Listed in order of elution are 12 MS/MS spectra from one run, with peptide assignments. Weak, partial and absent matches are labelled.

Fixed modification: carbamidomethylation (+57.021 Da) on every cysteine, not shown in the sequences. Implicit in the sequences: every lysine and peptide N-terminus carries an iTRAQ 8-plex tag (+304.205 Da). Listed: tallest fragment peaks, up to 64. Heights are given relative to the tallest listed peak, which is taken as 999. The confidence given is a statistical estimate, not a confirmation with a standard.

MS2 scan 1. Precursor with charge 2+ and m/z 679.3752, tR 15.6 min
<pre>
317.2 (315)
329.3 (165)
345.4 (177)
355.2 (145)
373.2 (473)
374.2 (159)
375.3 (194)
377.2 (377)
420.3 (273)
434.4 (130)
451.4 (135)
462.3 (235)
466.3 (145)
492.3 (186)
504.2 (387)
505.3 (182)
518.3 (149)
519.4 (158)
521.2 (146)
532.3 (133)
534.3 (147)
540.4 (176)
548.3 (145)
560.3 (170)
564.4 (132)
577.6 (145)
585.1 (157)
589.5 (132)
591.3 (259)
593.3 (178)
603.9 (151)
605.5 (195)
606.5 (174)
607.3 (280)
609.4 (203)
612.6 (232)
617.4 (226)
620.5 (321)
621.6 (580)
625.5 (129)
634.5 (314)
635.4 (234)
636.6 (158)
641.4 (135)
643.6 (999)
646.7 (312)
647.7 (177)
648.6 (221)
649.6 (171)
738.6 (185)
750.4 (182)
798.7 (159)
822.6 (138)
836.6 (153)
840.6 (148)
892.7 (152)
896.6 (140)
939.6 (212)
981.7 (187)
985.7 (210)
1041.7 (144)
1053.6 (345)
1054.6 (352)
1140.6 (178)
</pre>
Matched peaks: none made
ID: unidentified

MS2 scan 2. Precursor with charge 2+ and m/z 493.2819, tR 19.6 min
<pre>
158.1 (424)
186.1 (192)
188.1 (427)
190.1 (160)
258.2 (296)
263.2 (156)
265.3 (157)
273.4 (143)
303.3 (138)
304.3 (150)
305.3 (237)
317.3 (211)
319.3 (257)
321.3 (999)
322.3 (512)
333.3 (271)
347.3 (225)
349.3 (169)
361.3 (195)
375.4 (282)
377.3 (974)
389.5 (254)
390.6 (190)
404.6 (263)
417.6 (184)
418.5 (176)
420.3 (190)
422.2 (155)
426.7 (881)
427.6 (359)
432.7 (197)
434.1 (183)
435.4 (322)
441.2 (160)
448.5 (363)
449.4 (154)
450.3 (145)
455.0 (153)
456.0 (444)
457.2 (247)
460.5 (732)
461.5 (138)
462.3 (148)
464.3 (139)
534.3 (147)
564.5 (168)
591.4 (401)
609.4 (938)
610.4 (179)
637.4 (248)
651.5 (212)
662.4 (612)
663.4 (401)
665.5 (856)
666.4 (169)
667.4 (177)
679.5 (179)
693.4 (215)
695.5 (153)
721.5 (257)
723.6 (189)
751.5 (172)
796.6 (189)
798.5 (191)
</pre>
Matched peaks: none made
ID: unknown

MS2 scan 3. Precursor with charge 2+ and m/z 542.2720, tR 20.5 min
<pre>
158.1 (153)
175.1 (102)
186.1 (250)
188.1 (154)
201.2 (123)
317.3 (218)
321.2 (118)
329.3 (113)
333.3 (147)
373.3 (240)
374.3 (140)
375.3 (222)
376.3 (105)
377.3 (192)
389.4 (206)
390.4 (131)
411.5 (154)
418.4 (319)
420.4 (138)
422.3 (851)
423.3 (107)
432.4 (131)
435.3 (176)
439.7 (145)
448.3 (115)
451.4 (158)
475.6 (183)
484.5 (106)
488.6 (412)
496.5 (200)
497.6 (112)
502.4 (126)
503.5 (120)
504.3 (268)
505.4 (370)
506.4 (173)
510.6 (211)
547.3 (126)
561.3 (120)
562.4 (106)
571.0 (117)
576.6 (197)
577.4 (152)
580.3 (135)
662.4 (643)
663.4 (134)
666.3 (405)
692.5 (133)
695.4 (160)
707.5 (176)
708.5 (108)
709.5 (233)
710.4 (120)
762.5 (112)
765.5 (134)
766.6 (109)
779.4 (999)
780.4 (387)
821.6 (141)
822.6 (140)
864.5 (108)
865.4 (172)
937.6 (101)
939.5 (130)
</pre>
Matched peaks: none made
ID: unidentified

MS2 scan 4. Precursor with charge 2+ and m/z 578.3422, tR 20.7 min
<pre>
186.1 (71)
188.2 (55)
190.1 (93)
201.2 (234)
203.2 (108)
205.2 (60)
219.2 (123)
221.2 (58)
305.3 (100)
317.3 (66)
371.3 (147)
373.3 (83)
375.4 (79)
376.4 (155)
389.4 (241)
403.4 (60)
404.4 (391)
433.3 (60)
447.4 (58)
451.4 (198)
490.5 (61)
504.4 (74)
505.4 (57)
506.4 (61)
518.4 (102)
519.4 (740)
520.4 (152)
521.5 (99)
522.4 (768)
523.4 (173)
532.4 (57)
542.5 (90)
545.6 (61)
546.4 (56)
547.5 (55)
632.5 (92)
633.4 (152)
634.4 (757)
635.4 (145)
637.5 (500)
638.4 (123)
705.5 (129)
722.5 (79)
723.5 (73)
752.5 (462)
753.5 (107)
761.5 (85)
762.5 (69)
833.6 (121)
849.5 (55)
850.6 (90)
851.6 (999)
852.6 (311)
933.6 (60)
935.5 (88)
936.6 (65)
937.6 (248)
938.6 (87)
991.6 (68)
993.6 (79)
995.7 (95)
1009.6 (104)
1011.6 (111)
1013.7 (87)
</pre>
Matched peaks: none made
ID: unidentified

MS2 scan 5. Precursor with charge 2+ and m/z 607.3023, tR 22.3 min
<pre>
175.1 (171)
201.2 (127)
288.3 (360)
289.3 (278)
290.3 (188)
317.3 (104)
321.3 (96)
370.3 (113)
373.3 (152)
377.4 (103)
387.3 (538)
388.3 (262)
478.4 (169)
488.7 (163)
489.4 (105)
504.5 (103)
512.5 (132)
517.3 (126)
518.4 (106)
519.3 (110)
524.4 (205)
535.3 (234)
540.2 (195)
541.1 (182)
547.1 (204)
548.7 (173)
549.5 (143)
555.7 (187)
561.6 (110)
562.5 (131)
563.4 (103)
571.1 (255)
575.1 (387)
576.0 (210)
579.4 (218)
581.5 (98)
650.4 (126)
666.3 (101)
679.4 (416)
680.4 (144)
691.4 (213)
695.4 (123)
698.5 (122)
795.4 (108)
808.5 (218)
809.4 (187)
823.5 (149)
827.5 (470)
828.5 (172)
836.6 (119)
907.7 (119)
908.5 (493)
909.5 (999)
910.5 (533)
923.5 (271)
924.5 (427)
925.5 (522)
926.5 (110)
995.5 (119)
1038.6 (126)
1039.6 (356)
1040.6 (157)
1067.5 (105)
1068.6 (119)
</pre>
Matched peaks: 175.1 (y1) | 290.3 (y2) | 387.3 (y3) | 679.4 (y5) | 808.5 (y6) | 535.3 (b2) | 698.5 (b3) | 827.5 (b4) | 924.5 (b5) | 1039.6 (b6) | 370.3 (y3-NH3) | 517.3 (b2-H2O) | 828.5 (b4+i) | 1040.6 (b6+i)
ID: TEYEPDR - 0.85; another sequence or form - 0.15
Theoretical neutral mass: 1212.5929 Da
Explained intensity: 27%
Protein match: Neuronal vesicle trafficking-associated protein 1 (Nsg1, P02683)
Location: 50-56

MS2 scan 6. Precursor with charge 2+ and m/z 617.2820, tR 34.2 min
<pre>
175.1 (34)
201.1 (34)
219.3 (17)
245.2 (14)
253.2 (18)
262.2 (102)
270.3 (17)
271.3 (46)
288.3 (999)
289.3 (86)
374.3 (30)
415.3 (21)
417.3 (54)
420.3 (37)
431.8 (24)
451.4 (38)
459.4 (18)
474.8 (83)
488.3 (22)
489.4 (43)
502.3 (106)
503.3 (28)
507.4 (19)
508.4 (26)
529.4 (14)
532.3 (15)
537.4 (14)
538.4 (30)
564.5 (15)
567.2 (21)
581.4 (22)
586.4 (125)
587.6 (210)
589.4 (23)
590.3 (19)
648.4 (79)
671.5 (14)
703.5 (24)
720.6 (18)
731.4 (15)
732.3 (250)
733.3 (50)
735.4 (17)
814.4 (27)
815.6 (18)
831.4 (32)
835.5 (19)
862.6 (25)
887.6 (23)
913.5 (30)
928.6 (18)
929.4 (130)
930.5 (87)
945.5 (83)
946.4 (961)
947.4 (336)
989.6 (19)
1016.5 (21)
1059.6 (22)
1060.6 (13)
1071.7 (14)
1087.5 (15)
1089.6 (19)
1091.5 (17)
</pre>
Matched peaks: none made
ID: no reliable match

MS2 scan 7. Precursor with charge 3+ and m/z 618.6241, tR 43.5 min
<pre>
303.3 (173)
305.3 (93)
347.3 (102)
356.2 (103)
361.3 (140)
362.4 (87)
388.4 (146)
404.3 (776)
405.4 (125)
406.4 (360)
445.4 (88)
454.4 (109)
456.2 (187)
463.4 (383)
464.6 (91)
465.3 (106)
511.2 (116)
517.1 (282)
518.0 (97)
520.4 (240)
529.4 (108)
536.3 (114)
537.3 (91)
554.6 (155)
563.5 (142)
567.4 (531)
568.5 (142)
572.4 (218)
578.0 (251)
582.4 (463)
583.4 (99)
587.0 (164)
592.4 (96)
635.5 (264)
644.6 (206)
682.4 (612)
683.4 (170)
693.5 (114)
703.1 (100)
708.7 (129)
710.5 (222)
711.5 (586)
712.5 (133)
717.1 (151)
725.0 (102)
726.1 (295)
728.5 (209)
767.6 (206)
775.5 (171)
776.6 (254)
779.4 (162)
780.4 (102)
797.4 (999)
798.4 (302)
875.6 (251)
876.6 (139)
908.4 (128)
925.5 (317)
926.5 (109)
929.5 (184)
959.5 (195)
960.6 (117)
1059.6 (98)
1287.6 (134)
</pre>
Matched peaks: none made
ID: unknown

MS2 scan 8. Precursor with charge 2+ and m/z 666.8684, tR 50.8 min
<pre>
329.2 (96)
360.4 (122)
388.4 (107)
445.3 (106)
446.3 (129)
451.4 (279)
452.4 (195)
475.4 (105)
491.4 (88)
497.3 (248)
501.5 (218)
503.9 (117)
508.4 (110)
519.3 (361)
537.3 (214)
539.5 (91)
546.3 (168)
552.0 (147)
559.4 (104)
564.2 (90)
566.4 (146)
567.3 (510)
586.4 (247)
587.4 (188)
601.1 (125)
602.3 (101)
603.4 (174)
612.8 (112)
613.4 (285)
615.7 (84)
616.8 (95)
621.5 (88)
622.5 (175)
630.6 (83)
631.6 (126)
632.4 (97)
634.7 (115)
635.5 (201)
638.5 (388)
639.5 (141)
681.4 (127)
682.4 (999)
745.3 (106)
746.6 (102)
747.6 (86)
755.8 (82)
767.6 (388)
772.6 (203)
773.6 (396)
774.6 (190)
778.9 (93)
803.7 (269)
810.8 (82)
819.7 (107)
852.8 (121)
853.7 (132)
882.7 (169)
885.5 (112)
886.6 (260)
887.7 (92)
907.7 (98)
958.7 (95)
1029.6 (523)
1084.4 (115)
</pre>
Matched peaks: none made
ID: not identified

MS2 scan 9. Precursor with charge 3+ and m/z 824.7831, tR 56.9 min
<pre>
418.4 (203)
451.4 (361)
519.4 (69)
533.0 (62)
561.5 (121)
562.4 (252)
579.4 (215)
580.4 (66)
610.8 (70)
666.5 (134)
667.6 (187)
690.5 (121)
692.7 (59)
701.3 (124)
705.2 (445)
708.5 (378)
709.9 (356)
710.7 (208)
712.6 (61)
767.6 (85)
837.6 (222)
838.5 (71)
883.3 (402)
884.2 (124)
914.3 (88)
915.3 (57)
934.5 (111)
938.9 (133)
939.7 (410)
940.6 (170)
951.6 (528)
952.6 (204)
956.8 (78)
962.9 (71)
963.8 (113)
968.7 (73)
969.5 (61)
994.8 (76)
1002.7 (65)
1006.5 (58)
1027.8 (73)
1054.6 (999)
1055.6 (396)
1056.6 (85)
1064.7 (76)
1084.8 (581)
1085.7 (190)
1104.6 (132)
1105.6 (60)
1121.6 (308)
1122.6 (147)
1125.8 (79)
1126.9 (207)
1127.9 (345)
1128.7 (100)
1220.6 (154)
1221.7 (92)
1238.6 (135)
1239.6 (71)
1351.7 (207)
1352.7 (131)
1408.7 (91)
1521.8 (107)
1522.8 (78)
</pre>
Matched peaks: none made
ID: no reliable match

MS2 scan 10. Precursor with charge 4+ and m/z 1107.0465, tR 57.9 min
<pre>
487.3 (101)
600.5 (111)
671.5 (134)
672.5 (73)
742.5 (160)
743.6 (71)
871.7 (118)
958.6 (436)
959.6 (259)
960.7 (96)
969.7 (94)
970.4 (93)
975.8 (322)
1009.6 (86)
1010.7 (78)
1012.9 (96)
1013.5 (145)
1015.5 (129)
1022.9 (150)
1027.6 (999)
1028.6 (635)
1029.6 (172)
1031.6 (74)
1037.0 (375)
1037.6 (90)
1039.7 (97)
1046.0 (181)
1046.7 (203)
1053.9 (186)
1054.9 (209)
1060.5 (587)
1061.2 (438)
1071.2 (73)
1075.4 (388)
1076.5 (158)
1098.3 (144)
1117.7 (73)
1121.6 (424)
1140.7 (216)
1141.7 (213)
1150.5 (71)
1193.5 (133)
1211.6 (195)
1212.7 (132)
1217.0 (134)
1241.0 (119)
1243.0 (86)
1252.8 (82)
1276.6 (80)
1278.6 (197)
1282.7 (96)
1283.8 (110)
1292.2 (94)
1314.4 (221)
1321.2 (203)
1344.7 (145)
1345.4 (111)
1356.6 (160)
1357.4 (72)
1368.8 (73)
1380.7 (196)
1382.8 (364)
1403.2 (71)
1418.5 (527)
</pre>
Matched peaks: none made
ID: unassigned

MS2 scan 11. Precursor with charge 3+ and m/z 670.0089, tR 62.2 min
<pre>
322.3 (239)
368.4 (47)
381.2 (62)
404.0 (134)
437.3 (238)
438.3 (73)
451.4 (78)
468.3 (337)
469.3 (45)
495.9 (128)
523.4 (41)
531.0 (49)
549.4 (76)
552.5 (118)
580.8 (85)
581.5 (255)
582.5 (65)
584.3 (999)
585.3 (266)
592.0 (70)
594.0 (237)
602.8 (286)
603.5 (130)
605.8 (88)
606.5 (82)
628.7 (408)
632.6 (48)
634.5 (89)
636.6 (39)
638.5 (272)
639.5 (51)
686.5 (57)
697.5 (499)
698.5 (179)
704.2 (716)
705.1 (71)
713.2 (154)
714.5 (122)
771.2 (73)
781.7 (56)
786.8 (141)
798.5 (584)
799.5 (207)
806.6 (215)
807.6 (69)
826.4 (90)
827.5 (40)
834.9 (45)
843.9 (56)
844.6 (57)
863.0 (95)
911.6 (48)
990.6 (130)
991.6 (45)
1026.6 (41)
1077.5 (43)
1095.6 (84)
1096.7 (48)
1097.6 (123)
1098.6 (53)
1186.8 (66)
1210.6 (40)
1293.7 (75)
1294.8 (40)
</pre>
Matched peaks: none made
ID: not identified

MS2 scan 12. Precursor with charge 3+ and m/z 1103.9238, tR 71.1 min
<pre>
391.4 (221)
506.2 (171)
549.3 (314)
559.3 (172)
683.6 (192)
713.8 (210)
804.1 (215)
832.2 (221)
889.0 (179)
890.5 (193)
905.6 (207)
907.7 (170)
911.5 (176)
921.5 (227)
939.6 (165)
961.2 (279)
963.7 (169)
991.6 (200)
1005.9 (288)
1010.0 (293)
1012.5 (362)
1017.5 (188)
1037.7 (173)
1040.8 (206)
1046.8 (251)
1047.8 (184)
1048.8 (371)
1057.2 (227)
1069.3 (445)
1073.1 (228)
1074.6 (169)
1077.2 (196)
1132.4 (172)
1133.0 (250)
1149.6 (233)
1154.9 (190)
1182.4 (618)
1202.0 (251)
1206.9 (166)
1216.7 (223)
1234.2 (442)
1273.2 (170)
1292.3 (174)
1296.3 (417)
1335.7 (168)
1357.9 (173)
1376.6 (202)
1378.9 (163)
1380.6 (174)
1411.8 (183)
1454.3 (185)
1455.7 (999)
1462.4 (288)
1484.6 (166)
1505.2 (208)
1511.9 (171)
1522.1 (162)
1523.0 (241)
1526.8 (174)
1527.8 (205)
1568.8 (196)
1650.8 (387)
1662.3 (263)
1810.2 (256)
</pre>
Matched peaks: none made
ID: not identified

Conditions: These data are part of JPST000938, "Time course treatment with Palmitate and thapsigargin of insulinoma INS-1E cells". The sample was obtained from Rattus rattus. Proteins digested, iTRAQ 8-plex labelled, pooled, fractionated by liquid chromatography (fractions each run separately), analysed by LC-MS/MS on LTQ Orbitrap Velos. The sample: material: INS-1E insulinoma cells; strain: INS-1E. The peptides result from digestion with trypsin. Run on LTQ Orbitrap Velos, fragmented with CID. MS2 resolution: low (0.5 m/z tolerance).